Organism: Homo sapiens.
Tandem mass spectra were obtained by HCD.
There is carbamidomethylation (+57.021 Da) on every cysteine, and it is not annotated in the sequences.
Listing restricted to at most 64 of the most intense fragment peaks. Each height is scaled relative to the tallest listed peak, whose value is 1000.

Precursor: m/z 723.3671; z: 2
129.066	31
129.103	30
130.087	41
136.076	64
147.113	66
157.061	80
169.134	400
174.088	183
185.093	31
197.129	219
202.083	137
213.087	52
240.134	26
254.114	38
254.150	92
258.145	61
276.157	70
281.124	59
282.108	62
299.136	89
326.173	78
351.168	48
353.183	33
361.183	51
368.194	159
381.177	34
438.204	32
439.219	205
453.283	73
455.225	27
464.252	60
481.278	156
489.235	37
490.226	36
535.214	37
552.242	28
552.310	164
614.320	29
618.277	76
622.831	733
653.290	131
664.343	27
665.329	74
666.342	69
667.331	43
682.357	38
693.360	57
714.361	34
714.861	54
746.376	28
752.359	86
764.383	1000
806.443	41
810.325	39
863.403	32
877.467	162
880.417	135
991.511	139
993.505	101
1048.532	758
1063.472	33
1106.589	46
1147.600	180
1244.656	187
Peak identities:
y1-H2O+ 129.103
y1-NH3+ 130.087
imm Y 136.076
y1+ 147.113
internal PV-CO 169.134
a2+ 174.088
internal SP 185.093
internal PV 197.129
b2+ 202.083
internal PD 213.087
internal PVG 254.150
y2-H2O+ 258.145
y2+ 276.157
b3-H2O+ 281.124
b3-NH3+ 282.108
b3+ 299.136
internal IPD 326.173
internal PVGN 368.194
b4-NH3+ 381.177
b5-NH3+ 438.204
y3+ 439.219
b5+ 455.225
internal PVGNI 481.278
internal PDIY 489.235
b6-NH3+ 552.242
y4+ 552.310
y11-NH3++ 614.320
internal PDIYE 618.277
y11++ 622.831
b7-H2O+ 664.343
b7-NH3+ 665.329
y12++ 666.342
y5+ 667.331
b7+ 682.357
prec-H2O++ 714.361
prec-NH3++ 714.861
y6-H2O+ 746.376
y6+ 764.383
y7+ 877.467
y8+ 991.511
y9+ 1048.532
y10+ 1147.600
y11+ 1244.656
Peptide matches:
  NSPVGNIPDIYEK: 99%
Molecular formula: C64H100N16O22 | Protein's organism: Homo sapiens